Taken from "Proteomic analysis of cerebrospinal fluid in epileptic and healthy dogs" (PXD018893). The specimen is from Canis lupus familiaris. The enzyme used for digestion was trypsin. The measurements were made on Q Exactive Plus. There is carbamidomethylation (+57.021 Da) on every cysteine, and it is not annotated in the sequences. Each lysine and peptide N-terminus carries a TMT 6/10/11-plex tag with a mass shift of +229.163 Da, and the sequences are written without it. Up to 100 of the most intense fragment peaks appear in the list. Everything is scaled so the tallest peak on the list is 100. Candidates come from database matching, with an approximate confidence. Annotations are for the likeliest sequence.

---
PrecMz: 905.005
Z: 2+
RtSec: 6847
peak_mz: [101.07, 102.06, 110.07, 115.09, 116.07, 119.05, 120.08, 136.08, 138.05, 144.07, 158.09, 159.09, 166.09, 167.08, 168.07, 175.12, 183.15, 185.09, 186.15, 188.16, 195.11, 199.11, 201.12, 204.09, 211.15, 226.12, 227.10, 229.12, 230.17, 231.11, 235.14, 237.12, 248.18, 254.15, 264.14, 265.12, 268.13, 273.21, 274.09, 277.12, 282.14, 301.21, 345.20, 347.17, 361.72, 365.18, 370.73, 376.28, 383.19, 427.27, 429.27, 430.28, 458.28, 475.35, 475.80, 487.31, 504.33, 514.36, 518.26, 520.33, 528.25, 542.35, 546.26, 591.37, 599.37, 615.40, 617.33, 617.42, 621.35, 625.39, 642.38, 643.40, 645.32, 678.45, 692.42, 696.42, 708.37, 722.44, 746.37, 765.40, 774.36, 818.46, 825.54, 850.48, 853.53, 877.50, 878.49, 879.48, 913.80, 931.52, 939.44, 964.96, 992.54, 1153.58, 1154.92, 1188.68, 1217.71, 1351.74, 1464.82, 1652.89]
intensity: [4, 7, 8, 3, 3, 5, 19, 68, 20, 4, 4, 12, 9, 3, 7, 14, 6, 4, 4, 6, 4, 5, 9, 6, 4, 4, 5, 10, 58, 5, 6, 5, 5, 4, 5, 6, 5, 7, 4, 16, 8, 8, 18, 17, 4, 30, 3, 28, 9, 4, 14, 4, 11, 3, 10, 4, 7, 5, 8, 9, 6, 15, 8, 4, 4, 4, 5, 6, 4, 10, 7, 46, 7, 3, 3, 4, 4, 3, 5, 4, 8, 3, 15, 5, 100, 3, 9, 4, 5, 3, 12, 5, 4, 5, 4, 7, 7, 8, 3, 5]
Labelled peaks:
136.08: imm Y
158.09: y1-NH3+
175.12: y1+
230.17: cleaved tag
345.20: b1+
430.28: a2+
458.28: b2+
621.35: b3+
708.37: b4+
765.40: b5+
818.46: y7+
878.49: b6+
1188.68: y11+
1351.74: y12+
1464.82: y13+
Proposed peptide: DLYSGLIGTLIVCR
ID confidence: 0.90
Modified residues: only the fixed ones
Theoretical neutral mass: 1808.0069 Da
Cleavages seen: 8 of 13
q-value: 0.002
Order not fixed by the main ion series: G8-C13